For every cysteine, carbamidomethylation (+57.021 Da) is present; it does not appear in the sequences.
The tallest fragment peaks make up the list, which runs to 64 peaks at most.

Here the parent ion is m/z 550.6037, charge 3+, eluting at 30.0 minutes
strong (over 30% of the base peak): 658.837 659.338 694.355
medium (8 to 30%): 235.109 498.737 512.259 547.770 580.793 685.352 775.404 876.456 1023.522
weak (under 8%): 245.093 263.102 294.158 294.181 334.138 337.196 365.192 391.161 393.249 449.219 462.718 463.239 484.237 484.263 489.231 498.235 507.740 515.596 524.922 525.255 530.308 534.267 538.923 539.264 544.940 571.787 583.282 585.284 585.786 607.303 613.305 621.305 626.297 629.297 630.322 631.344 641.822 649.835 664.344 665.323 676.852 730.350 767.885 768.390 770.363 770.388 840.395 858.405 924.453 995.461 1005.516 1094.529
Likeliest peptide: DFAGVHFTGSTHVFK
Certainty: 99%
Close rivals: none in contention
Molecular formula: C77H108N20O21
Theoretical neutral mass: 1648.7998 Da
Bond coverage: 12 of 14
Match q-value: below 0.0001
Observed mass: 1648.789 Da
Annotation: 235.109 a2, 245.093 b2-H2O, 263.102 b2, 294.181 y2, 334.138 b3, 365.192 int AGVH, 391.161 b4, 393.249 y3, 463.239 y13^3+, 512.259 y9^2+, 530.308 y4, 544.940 parent-NH3^3+, 571.787 y10-H2O^2+, 580.793 y10^2+, 630.322 y11^2+, 631.344 y5, 649.835 y12-H2O^2+, 658.837 y12^2+, 659.338 y12^2+ isotope, 685.352 y13-H2O^2+, 694.355 y13^2+, 767.885 y14^2+, 768.390 y14^2+ isotope, 775.404 y7, 876.456 y8, 1005.516 y9-H2O, 1023.522 y9

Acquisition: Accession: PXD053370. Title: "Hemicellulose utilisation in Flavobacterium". Species of origin: Flavobacterium sp. F52. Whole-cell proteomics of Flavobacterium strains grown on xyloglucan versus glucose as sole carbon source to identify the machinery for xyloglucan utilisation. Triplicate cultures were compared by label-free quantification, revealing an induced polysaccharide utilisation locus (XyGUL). The proteins underwent trypsin digestion. The instrument used was Orbitrap Fusion.